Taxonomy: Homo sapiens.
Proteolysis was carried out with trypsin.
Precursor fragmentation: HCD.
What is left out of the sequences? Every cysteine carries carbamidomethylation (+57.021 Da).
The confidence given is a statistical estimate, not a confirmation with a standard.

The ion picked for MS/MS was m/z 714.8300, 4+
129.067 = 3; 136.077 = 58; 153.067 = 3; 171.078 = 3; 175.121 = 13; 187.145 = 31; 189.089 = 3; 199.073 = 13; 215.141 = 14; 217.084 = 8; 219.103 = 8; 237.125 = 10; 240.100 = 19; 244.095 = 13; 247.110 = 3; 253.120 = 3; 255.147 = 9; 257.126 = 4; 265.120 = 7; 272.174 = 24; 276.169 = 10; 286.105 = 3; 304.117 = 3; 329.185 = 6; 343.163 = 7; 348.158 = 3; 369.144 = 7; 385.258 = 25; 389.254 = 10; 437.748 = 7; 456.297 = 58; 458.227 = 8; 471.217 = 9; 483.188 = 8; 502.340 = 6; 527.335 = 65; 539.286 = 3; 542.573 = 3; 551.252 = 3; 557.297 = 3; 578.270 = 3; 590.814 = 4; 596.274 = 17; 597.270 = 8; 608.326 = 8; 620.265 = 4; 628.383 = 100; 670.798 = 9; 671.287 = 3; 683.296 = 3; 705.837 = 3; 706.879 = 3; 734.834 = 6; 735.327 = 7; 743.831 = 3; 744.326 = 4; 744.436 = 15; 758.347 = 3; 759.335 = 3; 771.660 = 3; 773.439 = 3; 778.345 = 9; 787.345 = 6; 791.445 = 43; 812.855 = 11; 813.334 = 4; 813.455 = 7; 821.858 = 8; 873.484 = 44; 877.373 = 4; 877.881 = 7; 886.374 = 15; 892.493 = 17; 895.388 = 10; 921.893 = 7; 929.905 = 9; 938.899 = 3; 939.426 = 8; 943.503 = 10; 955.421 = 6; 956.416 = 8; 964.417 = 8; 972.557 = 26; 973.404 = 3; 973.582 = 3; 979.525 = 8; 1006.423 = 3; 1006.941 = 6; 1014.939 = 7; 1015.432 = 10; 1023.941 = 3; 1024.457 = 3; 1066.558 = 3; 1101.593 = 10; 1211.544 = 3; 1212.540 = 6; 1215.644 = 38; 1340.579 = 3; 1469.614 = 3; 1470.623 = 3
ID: QQENIYSHLDEESSESSTYTAALPR at M+1
How sure: fair
Could also be: QQEN(deam)IYSHLDEESSESSTYTAALPR, speculative
Neutral mass: 2855.291 Da (M+1 peak)
Peak assignments (top candidate): 136.077 immonium Y; 171.078 internal ST-H2O; 175.121 y1; 189.089 internal ST; 199.073 internal ES-H2O; 217.084 internal ES; 237.125 internal TY-CO; 240.100 b2-NH3; 244.095 internal EN; 247.110 internal TY-H2O; 255.147 y2-NH3; 257.126 b2; 265.120 internal TY; 272.174 y2; 286.105 internal ESS-H2O; 304.117 internal ESS; 369.144 b3-NH3; 385.258 y3; 437.748 y8-H2O++; 456.297 y4; 483.188 b4-NH3; 527.335 y5; 596.274 b5-NH3; 628.383 y6; 670.798 b11-NH3++; 734.834 b12-H2O++; 735.327 b12-NH3++; 743.831 b12++; 758.347 b6-H2O; 759.335 b6-NH3; 773.439 y7-H2O; 778.345 b13-H2O++; 787.345 b13++; 791.445 y7; 821.858 b14-H2O++; 886.374 b15-H2O++; 892.493 y8; 895.388 b15++; 929.905 b16-H2O++; 938.899 b16++; 973.404 b17-H2O++; 979.525 y9; 1023.941 b18-H2O++; 1066.558 y10; 1211.544 b10-NH3; 1212.540 b10-NH3 iso1; 1340.579 b11-NH3; 1469.614 b12-NH3; 1470.623 b12-NH3 iso1